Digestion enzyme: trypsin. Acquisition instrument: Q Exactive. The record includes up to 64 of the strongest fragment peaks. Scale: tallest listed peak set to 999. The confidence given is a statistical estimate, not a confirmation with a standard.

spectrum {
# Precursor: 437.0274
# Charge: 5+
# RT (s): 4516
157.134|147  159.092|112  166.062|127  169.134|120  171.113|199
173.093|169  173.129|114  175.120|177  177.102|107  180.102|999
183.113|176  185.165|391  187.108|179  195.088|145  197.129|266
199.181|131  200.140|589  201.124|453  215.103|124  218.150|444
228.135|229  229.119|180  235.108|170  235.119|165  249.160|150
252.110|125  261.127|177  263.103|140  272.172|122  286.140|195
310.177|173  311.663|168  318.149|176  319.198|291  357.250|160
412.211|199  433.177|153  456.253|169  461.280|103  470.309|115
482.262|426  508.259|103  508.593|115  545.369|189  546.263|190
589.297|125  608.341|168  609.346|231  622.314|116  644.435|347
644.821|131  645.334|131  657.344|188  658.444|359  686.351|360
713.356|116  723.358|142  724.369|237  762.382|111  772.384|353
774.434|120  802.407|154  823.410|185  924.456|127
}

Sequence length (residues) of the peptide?
20 residues in total.

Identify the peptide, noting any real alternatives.
IM(ox)GLDLPHGGHLTHGFYTAK
Estimated confidence: firm, 99%

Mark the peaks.
197.13,b2-CH4SO
200.14,y2-H2O
201.12,y2-NH3
218.15,y2
252.11,internal HGG
261.13,b2
286.14,internal GLD
318.15,b3
319.20,y3
412.21,y7(2+)
433.18,internal M(ox)GLD
482.26,y4
508.26,y14(3+)
508.59,y14(3+)+i
546.26,b5
644.82,y12(2+)
686.35,y6
713.36,y13(2+)
823.41,y7
924.46,y8

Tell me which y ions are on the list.
y2, y3, y4, y6, y7, y8, y12, y13 and y14.

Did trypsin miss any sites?
Missed sites: 0.

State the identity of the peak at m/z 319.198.
The peak at m/z 319.198 is assigned to y3, which represents the last 3 residues (TAK), charge 1+.

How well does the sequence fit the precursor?
By calculation the m/z is 437.0240, which means an error of +7.7 ppm.